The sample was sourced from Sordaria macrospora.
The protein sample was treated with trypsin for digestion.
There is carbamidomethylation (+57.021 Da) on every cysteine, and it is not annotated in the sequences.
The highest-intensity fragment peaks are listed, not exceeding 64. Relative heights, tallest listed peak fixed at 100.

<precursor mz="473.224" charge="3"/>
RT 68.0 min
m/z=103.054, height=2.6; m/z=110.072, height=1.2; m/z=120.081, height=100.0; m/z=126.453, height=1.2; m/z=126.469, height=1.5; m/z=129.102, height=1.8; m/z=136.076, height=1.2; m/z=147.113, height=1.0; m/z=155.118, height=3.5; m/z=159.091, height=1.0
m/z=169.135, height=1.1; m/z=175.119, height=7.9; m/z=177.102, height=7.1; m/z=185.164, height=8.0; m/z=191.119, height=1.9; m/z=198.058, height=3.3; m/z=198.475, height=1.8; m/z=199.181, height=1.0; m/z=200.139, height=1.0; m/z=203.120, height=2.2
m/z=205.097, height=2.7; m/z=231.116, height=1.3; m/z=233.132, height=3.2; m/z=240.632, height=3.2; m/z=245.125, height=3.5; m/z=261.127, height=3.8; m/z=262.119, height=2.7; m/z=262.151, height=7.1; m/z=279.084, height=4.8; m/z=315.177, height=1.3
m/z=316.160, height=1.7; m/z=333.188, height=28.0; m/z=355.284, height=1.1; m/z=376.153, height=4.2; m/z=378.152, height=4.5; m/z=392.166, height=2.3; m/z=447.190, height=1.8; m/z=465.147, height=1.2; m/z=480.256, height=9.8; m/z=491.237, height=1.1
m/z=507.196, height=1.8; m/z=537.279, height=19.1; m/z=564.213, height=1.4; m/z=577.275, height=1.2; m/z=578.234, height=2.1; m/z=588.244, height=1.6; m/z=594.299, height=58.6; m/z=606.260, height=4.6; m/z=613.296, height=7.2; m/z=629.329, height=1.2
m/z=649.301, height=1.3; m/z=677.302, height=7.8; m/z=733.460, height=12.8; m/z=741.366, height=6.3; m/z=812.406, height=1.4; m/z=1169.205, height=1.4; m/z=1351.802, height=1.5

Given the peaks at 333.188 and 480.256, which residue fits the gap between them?
Gap of 147.068 observed, consistent with residue mass 147.068 for phenylalanine (F).

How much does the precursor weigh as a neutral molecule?
In daltons, 1416.650, from (m/z − 1.00728) × 3.

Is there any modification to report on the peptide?
Yes, specifically oxidation on M3.

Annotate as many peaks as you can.
mz,ion
175.119,y1 +R
262.151,y2 +S
333.188,y3 +A
480.256,y4 +F
240.632,y4++
537.279,y5 +G
594.299,y6 +G
741.366,y7 +F
812.406,y8 +A
231.116,b2 +VM
378.152,b3 +M(ox)
491.237,b4 +L
606.260,b5 +D
677.302,b6 +A
245.125,y2-NH3
315.177,y3-H2O
316.160,y3-NH3
577.275,y6-NH3
203.120,a2
649.301,a6
177.102,FG-CO internal
205.097,FG internal
233.132,M(ox)L-CO internal
261.127,M(ox)L internal
262.119,FGG internal
279.084,MM(ox) internal
376.153,M(ox)LD internal
392.166,MM(ox)L internal
447.190,M(ox)LDA internal
507.196,MM(ox)LD internal
120.081,F immonium

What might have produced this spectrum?
VMM(ox)LDAFGGFASR
Estimated confidence: 95%

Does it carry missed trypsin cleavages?
The peptide contains none.